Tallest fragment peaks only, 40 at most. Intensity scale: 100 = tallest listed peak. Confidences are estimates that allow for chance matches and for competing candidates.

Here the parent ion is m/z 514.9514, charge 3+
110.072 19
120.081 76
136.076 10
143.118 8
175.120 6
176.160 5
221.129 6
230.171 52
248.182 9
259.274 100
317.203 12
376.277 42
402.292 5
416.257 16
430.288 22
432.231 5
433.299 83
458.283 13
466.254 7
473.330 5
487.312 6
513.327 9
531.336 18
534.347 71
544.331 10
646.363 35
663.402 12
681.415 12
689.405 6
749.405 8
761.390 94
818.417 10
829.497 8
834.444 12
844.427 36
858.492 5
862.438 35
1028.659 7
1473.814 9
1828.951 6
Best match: [TMT6plex]-SLTDDTFTGK[TMT6plex]
Confidence: almost certain, 99%
Formula: C62[13C]8H113N13[15N]2O23
Calculated monoisotopic mass: 1541.8343 Da
Error: -1.2 ppm
Bonds covered: 9 of 9
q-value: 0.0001
Protein match: Putative 6-phosphogluconate dehydrogenase YqeC (yqeC, P54448)
Observed mass: 1541.832 Da
Residues the ladder does not order: none
Interpreted peaks: b5 761.390 | y2 433.299 | imm F 120.081 | y3 534.347 | whole tag 230.171 | y1 376.277 | b6-H2O 844.427 | b6 862.438 | b4 646.363 | b2 430.288 | b3 531.336 | b1 317.203 | y4 681.415 | y4-H2O 663.402 | a6 834.444 | b3-H2O 513.327 | a2 402.292

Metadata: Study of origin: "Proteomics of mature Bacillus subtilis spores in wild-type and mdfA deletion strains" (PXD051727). Sample organism: Bacillus subtilis PY79. Conditions of this sample: strain: PY79; material: mature spores; extract: high pH reversed-phase peptide fraction; fraction: 3. The digesting enzyme was trypsin. The mass spectrometer used for acquisition was Orbitrap Fusion.